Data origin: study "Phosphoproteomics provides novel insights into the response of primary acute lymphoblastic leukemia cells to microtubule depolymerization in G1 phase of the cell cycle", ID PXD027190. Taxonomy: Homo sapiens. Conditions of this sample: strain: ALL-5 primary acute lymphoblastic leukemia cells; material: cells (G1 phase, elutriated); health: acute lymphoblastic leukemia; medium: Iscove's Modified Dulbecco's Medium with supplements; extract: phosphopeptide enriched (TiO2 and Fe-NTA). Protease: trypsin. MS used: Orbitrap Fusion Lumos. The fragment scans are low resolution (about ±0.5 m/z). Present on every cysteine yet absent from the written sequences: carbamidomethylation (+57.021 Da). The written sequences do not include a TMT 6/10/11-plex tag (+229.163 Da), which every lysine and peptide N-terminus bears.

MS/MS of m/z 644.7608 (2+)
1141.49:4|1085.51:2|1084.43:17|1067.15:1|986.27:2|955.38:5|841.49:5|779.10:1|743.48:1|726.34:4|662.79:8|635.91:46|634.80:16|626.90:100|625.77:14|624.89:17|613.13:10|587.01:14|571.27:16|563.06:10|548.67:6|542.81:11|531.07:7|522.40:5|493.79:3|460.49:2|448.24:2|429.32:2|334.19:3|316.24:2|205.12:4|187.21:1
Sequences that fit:
- TES(ph)VDNEGE (confidence 0.90)
- T(ph)ESVDNEGE (confidence 0.05)
Too few site-determining ions to place the modification firmly.
Error: -0.0 ppm | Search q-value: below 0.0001 | Protein match: High mobility group nucleosome-binding domain-containing protein 3 (HMGN3, Q15651) | Precursor neutral mass: 1287.507 Da | Order taken from the database: T1-V4
Assignments, assuming the first:
635.91,p-H2O++
1084.43,b7+
563.06,y5+
955.38,b6+
841.49,b5+
205.12,y2+
726.34,b4+
1141.49,b8+
334.19,y3+
448.24,y4+
1085.51,b7+ isotope
743.48,b5-H3PO4+